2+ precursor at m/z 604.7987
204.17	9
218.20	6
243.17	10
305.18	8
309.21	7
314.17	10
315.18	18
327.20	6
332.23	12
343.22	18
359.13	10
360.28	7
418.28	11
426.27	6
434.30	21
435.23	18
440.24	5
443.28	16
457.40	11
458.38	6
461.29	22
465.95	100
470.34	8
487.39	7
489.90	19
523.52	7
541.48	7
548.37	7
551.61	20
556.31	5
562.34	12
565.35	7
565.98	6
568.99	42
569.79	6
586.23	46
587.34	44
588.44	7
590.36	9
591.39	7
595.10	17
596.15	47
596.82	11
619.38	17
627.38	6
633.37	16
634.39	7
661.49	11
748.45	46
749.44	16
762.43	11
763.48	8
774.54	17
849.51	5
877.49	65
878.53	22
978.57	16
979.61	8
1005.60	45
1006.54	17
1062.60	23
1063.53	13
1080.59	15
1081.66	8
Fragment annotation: 204.17 (y2 +GK), 332.23 (y3 +Q), 461.29 (y4 +E), 590.36 (y5 +E), 661.49 (y6 +A), 774.54 (y7 +I), 465.95 (y8(2+) +R), 523.52 (y9(2+) +D), 435.23 (b3 +YDR), 548.37 (b4 +I), 619.38 (b5 +A), 748.45 (b6 +E), 877.49 (b7 +E), 1005.60 (b8 +Q), 1062.60 (b9 +G), 314.17 (y3-18), 315.18 (y3-17), 443.28 (y4-18), 418.28 (b3-17), 849.51 (a7), 596.15 (precursor-18(2+)), 749.44 (b6 iso1), 878.53 (b7 iso1), 1006.54 (b8 iso1), 1063.53 (b9 iso1)
Match: YDRIAEEQGK
Conf.: 0.99
PTMs: none
Molecular formula: C51H81N15O19
Calculated mass: 1207.5833 Da
Error: -0.4 ppm
Bond coverage: 9 of 9
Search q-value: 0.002
Species: Bacillus subtilis

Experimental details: Material from Bacillus subtilis subsp. subtilis str. 168 was analysed. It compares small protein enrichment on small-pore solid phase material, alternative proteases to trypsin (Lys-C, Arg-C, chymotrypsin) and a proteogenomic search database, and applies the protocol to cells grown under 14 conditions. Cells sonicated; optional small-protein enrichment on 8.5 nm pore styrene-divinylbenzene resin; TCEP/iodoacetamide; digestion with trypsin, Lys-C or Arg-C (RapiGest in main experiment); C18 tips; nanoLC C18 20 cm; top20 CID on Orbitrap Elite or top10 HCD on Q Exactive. Enzyme: trypsin. Peptide fragmentation: CID. MS2 resolution: low (0.5 m/z tolerance).